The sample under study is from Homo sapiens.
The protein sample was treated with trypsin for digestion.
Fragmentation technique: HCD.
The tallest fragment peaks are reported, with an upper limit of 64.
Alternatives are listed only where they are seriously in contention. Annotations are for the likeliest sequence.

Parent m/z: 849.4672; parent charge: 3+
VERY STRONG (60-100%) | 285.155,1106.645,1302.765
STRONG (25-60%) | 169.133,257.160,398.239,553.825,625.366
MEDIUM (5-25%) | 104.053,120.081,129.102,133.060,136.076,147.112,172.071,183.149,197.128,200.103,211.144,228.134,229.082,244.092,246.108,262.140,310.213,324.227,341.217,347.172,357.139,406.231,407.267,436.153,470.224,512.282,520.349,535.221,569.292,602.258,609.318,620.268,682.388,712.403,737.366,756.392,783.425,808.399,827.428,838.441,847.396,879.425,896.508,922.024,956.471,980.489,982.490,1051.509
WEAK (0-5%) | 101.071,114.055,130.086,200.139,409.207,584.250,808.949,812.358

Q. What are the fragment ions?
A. y1 (147.112) | y4 (406.231) | y5 (569.292) | y7 (783.425) | y8 (896.508) | y10 (1106.645) | y10^2 (553.825) | y12 (1302.765) | b2 (172.071) | b3 (285.155) | b4 (398.239) | b5 (512.282) | b6 (625.366) | b7 (712.403) | y1-H2O (129.102) | y1-NH3 (130.086) | b9-H2O (838.441) | b11-H2O (982.490) | a3 (257.160) | PV-CO internal (169.133) | LP-CO internal (183.149) | PV internal (197.128) | LN-CO internal (200.139) | LP internal (211.144) | LN internal (228.134) | LPV internal (310.213) | PLL internal (324.227) | ILN internal (341.217) | LPVP internal (407.267) | PVPLL internal (520.349) | M immonium (104.053) | Y immonium (136.076)

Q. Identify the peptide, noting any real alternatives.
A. [Carbamyl]-GAILNISSGSGMLPVPLLTIYSATK (prob. 0.99)

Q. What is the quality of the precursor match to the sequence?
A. Calculation gives m/z 849.4681, hence an error of -1.1 ppm.

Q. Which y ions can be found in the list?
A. y1, y4, y5, y7, y8, y10 and y12.